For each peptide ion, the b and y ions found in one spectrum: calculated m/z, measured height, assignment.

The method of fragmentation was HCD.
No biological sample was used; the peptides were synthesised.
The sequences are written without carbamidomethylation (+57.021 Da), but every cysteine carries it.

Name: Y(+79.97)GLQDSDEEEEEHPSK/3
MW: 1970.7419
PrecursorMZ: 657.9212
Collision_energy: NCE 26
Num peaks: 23
147.113 40 y1
301.058 210 b2
331.198 200 y3
414.142 170 b3
428.196 20 y7 2+
468.257 50 y4
492.717 50 y8 2+
542.201 100 b4
557.238 40 y9 2+
597.299 40 y5
614.752 90 y10 2+
658.268 859 y11 2+
715.781 999 y12 2+
726.342 60 y6
779.811 749 y13 2+
836.353 240 y14 2+
855.384 70 y7
859.287 10 b7
864.863 310 y15 2+
984.427 60 y8
988.330 20 b8
1113.469 10 y9
1315.528 10 y11

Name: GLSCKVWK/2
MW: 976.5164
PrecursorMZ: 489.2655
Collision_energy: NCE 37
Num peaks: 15
147.113 709 y1
171.113 819 b2
258.145 90 b3
333.192 999 y2
360.697 190 y5 2+
404.213 450 y6 2+
418.175 50 b4
432.261 470 y3
460.755 80 y7 2+
546.270 80 b5
560.355 270 y4
645.339 210 b6
720.386 230 y5
807.418 709 y6
831.418 20 b7

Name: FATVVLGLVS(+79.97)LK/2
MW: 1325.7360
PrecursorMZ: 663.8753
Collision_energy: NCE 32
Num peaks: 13
147.113 390 y1
219.113 919 b2
260.197 160 y2
320.160 779 b3
419.229 230 b4
427.195 200 y3
518.297 150 b5
631.381 150 b6
696.369 999 y6
809.453 929 y7
908.522 929 y8
1007.590 290 y9
1108.638 160 y10

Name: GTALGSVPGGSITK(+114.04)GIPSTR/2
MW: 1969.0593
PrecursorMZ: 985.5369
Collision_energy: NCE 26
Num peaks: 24
343.198 20 b4
400.219 10 b5
460.251 190 y4
487.251 30 b6
573.336 10 y5
586.320 70 b7
630.357 50 y6
692.881 220 y13 2+
742.415 40 y14 2+
785.931 10 y15 2+
814.442 20 y16 2+
870.984 40 y17 2+
872.495 20 y7
973.543 20 y8
1086.627 20 y9
1173.659 10 y10
1230.680 20 y11
1287.702 40 y12
1340.717 10 b14
1384.754 999 y13
1483.823 30 y14
1510.822 50 b16
1570.855 10 y15
1627.876 40 y16

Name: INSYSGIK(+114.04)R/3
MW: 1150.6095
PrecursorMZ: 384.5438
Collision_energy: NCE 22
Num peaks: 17
175.119 150 y1
209.132 30 y2 2+
228.134 250 b2
265.674 70 y3 2+
294.185 60 y4 2+
315.166 40 b3
337.701 150 y5 2+
417.257 470 y2
419.233 190 y6 2+
462.749 450 y7 2+
519.770 619 y8 2+
530.341 170 y3
587.362 470 y4
622.283 30 b6
674.394 999 y5
837.458 270 y6
924.490 30 y7